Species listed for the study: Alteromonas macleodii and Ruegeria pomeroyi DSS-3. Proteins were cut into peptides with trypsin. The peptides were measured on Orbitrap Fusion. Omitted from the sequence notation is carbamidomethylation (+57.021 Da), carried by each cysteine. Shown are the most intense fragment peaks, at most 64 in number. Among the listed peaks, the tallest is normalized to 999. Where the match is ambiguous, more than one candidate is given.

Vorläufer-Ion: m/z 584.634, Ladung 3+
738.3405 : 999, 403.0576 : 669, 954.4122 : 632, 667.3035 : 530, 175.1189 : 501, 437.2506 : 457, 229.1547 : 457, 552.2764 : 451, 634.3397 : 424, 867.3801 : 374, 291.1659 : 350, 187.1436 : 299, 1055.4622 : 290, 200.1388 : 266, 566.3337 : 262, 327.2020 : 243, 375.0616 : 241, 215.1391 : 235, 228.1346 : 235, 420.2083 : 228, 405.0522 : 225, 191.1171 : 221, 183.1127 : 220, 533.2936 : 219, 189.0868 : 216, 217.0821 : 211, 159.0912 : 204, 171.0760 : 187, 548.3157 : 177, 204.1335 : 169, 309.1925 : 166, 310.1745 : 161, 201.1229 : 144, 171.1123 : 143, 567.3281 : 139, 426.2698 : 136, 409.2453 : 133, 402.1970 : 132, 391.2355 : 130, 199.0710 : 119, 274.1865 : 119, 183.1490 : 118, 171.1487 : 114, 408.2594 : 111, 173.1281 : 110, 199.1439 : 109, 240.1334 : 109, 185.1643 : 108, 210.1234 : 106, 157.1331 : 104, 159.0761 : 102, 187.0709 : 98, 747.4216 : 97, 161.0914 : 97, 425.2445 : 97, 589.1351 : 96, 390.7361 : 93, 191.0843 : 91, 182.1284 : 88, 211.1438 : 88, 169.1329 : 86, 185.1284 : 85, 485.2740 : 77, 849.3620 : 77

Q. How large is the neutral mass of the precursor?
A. The expression (m/z − 1.00728) × 3 evaluates to 1750.880 Da.

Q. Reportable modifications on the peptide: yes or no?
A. Negative.

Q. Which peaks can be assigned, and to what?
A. y1 +R = 175.1189, y2 +V = 274.1865, y3 +Y = 437.2506, y4 +D = 552.2764, y5 +D = 667.3035, y6 +A = 738.3405, y7 +E = 867.3801, y8 +S = 954.4122, y9 +T = 1055.4622, b2 +QV = 228.1346, b3 +V = 327.2020, b4 +V = 426.2698, b2-H2O = 210.1234, b3-H2O = 309.1925, b3-NH3 = 310.1745, b4-H2O = 408.2594, b4-NH3 = 409.2453, b6-H2O = 566.3337, a2 = 200.1388, internal-AS = 159.0761, internal-TS-CO = 161.0914, internal-TS-H2O = 171.0760, internal-VA = 171.1123, internal-VV-CO = 171.1487, internal-SI-CO = 173.1281, internal-SI-H2O = 183.1127, internal-AD = 187.0709, internal-IT-CO = 187.1436, internal-TS = 189.0868, internal-SE-H2O = 199.0710, internal-VV = 199.1439, internal-SI = 201.1229, internal-IT = 215.1391, internal-SE = 217.0821

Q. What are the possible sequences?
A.
#1 QVVVASITSEADDYVR | 0.99

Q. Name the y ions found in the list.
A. y1, y2, y3, y4, y5, y6, y7, y8 and y9.

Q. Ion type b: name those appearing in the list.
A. b2, b3 and b4.

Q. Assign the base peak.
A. You are looking at y6 at m/z 738.3405, which corresponds to the last 6 residues (ADDYVR), charge 1+.

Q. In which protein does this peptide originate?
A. Threonine--tRNA ligase (thrS, Q5LTX8, Ruegeria pomeroyi), residues 551 to 566.